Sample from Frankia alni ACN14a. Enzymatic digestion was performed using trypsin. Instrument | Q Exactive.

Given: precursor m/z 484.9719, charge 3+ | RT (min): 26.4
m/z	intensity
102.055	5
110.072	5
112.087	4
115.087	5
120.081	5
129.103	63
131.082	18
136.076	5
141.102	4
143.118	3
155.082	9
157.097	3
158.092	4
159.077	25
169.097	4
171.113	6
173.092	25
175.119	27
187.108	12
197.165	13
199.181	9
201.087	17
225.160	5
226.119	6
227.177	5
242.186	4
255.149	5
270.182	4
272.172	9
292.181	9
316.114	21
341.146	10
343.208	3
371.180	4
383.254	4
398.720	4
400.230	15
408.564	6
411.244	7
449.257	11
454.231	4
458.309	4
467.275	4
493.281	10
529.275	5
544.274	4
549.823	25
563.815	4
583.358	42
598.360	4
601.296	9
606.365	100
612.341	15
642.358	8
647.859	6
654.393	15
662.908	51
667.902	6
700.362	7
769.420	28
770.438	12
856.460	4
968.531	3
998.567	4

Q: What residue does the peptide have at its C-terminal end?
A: Arginine, written R.

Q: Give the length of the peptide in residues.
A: Length: 13 residues.

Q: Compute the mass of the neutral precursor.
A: Taking the proton mass 1.00728 off the m/z and then multiplying by 3 gives 1451.894 Da.

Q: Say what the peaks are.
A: Imm-E 102.055, Imm-R-NH3 112.087, y1-NH3 158.092, y1 175.119, b2-NH3 225.160, b2 242.186, y4 458.309, y9²⁺ 493.281, y10²⁺ 549.823, y11²⁺ 606.365, y12-NH3²⁺ 654.393, y12²⁺ 662.908, y9-NH3 968.531

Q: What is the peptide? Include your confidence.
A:
1. KILIANRGEIAVR | 99%

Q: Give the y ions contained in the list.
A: y1, y4, y9, y10, y11 and y12.

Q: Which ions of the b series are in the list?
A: b2.

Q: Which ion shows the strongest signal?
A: At m/z 606.365 the ion is y11²⁺, which denotes the last 11 residues (LIANRGEIAVR), charge 2+.

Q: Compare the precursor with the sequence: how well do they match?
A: Calculation gives m/z 484.9718, hence an error of +0.2 ppm.